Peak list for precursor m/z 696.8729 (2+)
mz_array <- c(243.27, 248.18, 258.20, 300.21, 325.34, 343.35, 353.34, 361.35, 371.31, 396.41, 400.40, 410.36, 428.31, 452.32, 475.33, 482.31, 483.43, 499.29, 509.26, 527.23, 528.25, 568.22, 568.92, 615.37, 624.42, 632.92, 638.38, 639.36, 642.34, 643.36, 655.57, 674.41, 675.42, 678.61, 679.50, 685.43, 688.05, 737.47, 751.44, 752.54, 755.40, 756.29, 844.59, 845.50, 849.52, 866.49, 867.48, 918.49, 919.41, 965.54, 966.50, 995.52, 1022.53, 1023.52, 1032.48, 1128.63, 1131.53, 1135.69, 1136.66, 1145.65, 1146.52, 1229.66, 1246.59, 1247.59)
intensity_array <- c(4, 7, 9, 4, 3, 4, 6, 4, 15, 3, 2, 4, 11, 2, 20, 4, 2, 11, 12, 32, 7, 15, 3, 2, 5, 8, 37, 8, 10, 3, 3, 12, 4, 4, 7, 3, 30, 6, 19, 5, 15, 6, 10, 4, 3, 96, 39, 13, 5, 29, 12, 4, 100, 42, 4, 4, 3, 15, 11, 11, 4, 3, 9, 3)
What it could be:
* AGELGVDIYNLTK: secure
PTMs: none; Formula: C62H101N15O21; Theoretical neutral mass: 1391.7296 Da; Intensity explained: 88%; Cleavages seen: 11 of 12; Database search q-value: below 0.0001; Measured neutral mass: 1391.731 Da; Order not shown by the fragments: A1-G2
Ions assigned:
m/z 248.18: y2
m/z 361.35: y3
m/z 475.33: y4
m/z 638.38: y5
m/z 751.44: y6
m/z 866.49: y7
m/z 965.54: y8
m/z 1022.53: y9
m/z 1135.69: y10
m/z 568.22: y10(2+)
m/z 632.92: y11(2+)
m/z 258.20: b3
m/z 371.31: b4
m/z 428.31: b5
m/z 527.23: b6
m/z 642.34: b7
m/z 755.40: b8
m/z 918.49: b9
m/z 1032.48: b10
m/z 1145.65: b11
m/z 1246.59: b12
m/z 849.52: y7-NH3
m/z 353.34: b4-H2O
m/z 410.36: b5-H2O
m/z 509.26: b6-H2O
m/z 737.47: b8-H2O
m/z 1128.63: b11-NH3
m/z 1229.66: b12-NH3
m/z 499.29: a6
m/z 688.05: prec-H2O(2+)
m/z 528.25: b6 isotope
m/z 639.36: y5 isotope
m/z 643.36: b7 isotope
m/z 752.54: y6 isotope
m/z 756.29: b8 isotope
m/z 867.48: y7 isotope
m/z 919.41: b9 isotope
m/z 966.50: y8 isotope
m/z 1023.52: y9 isotope
m/z 1136.66: y10 isotope
m/z 1146.52: b11 isotope

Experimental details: Species listed for the study: Bathymodiolus thermophilus and Bathymodiolus azoricus. The peptides result from digestion with trypsin. MS2 resolution: low (0.5 m/z tolerance).